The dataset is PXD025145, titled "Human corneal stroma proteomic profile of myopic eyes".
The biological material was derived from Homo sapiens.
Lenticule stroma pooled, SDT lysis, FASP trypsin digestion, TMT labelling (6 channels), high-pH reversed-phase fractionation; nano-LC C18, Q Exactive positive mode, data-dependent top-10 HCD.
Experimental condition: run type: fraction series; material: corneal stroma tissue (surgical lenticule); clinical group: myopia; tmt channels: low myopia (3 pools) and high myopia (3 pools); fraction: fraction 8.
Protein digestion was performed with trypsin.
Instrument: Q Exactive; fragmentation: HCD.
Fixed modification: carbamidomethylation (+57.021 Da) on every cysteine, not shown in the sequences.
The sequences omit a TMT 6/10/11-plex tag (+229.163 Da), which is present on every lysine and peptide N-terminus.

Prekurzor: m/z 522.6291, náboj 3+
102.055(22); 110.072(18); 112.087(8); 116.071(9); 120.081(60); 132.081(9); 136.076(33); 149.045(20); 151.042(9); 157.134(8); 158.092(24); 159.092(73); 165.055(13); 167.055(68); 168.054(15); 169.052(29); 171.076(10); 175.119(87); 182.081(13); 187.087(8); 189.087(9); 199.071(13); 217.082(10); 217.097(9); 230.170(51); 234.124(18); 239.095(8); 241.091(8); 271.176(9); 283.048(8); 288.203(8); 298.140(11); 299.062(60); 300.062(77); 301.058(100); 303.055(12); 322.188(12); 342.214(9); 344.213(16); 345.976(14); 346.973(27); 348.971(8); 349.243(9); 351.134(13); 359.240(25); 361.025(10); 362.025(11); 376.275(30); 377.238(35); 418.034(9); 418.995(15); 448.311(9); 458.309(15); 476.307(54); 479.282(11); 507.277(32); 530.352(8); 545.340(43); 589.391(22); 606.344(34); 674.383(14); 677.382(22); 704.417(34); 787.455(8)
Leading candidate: FVLDTSESVALR - 0.99
PTMs: only the fixed ones
Precursor mass error: -0.6 ppm
Share of listed intensity explained: 36%
Protein match: Collagen alpha-1(VI) chain (COL6A1, P12109)
Taxon: Homo sapiens
Peptide ends: one end was not made by the enzyme
What each peak is:
175.119 y1
120.081 Imm-F
476.307 b2
230.170 whole tag
545.340 y5
377.238 b1
704.417 b4
359.240 y3
158.092 y1-17
589.391 b3
102.055 Imm-E
458.309 y4
674.383 y6
349.243 a1
448.311 a2
342.214 y3-17
271.176 y2-17
112.087 Imm-R-17
787.455 b5-18
288.203 y2